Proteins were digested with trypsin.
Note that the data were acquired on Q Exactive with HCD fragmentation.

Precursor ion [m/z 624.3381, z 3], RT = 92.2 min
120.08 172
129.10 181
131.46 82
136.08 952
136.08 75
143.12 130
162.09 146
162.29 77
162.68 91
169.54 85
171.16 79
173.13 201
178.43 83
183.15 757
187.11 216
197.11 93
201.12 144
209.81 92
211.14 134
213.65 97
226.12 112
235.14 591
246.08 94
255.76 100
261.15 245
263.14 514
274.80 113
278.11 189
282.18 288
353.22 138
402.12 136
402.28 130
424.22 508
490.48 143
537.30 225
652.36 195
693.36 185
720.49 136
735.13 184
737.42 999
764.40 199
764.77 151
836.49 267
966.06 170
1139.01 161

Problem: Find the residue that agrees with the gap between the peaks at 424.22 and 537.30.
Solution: Peak-to-peak difference 113.08; matches leucine or isoleucine (L/I), residue mass 113.08.

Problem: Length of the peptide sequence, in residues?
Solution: Peptide length = 17 residues.

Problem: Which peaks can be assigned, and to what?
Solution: [(261.15, "y2 +NK"), (424.22, "y3 +Y"), (537.30, "y4 +I"), (737.42, "y6 +SL"), (836.49, "y7 +V"), (263.14, "b2 +VY"), (693.36, "b6"), (764.40, "b7 +A"), (129.10, "y1-H2O"), (235.14, "a2"), (173.13, "internal SL-CO"), (183.15, "internal PI-CO"), (187.11, "internal VS"), (201.12, "internal SL"), (211.14, "internal PI"), (278.11, "internal YN"), (282.18, "internal PIA"), (353.22, "internal PIAA"), (136.08, "immonium Y")]

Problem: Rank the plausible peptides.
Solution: VYGYPIAAEAVSLIYNK (high, 99%)